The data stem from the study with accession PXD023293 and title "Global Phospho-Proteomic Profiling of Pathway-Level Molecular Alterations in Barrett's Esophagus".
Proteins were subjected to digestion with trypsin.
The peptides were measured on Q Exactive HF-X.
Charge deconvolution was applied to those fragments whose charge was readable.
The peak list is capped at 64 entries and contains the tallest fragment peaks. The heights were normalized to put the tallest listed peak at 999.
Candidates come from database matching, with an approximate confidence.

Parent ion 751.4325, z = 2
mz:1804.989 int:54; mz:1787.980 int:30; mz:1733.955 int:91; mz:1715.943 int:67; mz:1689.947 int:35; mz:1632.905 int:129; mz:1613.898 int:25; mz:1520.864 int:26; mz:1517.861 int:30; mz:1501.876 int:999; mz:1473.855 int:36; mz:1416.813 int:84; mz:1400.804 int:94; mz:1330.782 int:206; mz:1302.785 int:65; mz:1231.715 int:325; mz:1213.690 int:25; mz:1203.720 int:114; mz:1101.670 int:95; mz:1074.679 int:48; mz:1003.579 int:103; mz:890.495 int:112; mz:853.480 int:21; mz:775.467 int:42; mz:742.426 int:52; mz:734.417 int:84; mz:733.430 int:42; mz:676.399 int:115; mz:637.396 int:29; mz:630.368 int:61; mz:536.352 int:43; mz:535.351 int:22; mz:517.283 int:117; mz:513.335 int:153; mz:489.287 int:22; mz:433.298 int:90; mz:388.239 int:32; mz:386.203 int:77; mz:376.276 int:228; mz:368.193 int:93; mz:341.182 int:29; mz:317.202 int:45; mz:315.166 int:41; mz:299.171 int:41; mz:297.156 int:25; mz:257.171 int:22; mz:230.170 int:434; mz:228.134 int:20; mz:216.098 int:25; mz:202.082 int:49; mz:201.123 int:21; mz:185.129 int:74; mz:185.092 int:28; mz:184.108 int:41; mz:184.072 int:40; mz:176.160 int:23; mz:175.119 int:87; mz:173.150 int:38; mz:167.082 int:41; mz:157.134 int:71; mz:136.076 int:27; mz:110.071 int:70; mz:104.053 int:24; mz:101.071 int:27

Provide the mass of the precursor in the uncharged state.
1500.850 Da = 2 × (m/z − 1.00728).

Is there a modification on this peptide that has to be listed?
Yes. Modification(s): a TMT 6/10/11-plex tag on K11.

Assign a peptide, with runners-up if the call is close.
ALNSIIDVYHK(+229.16), probability 99%

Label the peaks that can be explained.
230.170 [intact tag]; 376.276 [y1]; 513.335 [y2]; 676.399 [y3]; 890.495 [y5]; 1003.579 [y6]; 368.193 [b4-H2O]; 386.203 [b4]; 185.129 [b2]; 157.134 [a2]; 110.071 [Imm-H]; 742.426 [precursor-H2O++]; 775.467 [y4]; 315.166 [internal-LNS]; 299.171 [b3]; 136.076 [Imm-Y]; 297.156 [internal-LNS-H2O]

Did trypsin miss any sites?
Missed cleavages: none.

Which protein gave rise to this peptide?
Protein S100-A8 (S100A8, P05109), residues 8 to 18.

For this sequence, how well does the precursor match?
Calc. m/z 751.4324, error +0.1 ppm.